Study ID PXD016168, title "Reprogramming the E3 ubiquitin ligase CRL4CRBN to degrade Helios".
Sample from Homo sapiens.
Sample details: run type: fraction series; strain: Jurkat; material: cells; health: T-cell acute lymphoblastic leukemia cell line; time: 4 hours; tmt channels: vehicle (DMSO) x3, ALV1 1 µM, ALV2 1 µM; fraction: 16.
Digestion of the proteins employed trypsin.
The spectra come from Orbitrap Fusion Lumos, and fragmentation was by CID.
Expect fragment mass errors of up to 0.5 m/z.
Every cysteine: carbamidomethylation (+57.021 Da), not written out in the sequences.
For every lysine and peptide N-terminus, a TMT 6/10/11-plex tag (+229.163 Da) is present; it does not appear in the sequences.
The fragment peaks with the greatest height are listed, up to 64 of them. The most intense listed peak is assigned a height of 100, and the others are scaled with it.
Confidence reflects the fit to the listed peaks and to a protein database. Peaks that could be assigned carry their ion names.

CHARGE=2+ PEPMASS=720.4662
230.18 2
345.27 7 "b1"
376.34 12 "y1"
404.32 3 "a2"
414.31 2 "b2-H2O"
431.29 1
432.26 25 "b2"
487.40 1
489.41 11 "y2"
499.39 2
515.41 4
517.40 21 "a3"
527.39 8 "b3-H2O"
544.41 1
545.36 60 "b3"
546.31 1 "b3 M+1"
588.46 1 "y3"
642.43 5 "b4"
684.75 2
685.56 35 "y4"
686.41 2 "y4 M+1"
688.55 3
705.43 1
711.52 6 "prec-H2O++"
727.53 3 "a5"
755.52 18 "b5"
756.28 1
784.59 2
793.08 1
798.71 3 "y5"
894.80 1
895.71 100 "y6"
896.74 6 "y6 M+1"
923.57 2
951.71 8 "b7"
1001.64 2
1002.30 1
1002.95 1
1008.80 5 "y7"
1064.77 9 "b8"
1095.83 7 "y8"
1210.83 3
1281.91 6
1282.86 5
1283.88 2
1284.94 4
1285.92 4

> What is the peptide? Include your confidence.
DSIPLPVIK
Conf.: 99%
Close rivals: n/a

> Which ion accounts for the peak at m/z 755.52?
Identity of m/z 755.52: b5 - the first 5 residues (DSIPL), charge 1+.

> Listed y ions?
y1, y2, y3, y4, y5, y6, y7 and y8.

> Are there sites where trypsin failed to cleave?
None were missed.

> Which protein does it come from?
Ral GTPase-activating protein subunit beta (RALGAPB, Q86X10), residues 102 to 110.